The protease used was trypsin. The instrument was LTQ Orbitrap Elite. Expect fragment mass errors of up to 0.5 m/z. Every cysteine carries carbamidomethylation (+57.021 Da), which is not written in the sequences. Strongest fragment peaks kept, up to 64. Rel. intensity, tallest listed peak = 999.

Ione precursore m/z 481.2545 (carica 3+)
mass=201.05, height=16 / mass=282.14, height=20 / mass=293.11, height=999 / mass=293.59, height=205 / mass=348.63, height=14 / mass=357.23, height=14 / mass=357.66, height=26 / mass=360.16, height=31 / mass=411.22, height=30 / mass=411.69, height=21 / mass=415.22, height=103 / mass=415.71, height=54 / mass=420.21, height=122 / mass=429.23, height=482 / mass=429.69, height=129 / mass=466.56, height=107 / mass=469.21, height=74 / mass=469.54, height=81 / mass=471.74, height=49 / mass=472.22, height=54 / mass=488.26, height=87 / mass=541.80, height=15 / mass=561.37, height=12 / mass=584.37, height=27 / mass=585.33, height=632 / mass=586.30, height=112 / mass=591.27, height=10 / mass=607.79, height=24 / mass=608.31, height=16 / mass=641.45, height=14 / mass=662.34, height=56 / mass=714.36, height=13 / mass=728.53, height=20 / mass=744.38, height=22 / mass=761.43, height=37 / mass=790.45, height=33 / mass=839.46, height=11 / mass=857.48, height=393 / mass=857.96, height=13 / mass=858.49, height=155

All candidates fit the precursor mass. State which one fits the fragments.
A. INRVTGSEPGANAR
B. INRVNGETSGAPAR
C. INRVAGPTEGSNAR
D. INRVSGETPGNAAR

INRVTGSEPGANAR, listed as A. The b and y ions that match come to 15 for A, 2 for B, 5 for C and 6 for D.

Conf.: 99%
Assigned peaks: 360.16 [y3]; 488.26 [y5]; 585.33 [y6]; 293.59 [y6^2]; 714.36 [y7]; 357.66 [y7^2]; 429.69 [y9^2]; 607.79 [y12^2]; 584.37 [b5]; 857.48 [b8]; 429.23 [b8^2]; 420.21 [b8-H2O^2]; 586.30 [y6 iso1]